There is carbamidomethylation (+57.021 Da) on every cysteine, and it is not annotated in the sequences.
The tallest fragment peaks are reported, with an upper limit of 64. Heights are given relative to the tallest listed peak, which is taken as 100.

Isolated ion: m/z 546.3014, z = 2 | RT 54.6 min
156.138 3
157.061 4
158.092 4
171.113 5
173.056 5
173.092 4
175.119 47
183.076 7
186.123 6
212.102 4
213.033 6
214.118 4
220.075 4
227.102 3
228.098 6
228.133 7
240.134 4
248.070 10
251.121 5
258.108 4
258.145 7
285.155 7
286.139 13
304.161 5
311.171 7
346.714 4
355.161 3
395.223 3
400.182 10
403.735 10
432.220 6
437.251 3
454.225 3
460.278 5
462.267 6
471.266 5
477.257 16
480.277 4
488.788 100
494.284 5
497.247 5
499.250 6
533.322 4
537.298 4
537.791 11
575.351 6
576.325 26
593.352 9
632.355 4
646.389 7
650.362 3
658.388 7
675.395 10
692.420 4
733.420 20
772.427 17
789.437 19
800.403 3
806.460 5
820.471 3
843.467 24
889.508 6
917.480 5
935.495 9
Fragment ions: y1-17 at 158.092; int(GL) at 171.113; b2 at 173.056; y1 at 175.119; int(NV-28) at 186.123; int(NV) at 214.118; int(LN) at 228.133; a3 at 258.145; int(GLN) at 285.155; b3 at 286.139; y5^2 at 346.714; y6-17^2 at 395.223; b4 at 400.182; y6^2 at 403.735; y7^2 at 460.278; y3-17 at 477.257; y8-17^2 at 480.277; y8^2 at 488.788; y3 at 494.284; b5 at 499.250; p-18^2 at 537.298; p-17^2 at 537.791; y4-17 at 576.325; y4 at 593.352; y5-17 at 675.395; y5 at 692.420; y6-17 at 789.437; y6 at 806.460; b8 at 917.480
Call: DGLNVVYRR
Est. probability: 99%
Molecular formula: C47H78N16O14
Intensity explained: 62%
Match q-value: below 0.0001
Protein: Ribosome hibernation promoting factor (hpf, Q5LWN3)
Protein's organism: Ruegeria pomeroyi
Order not shown by the fragments: Y7-R8

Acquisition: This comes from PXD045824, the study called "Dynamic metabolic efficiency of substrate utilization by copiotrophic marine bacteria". Species listed for the study: Alteromonas macleodii and Ruegeria pomeroyi DSS-3. Conditions of this sample: strain: DSS-3; material: cells; medium: glucose + acetate. Proteolysis: trypsin. Mass spectrometer: Orbitrap Fusion.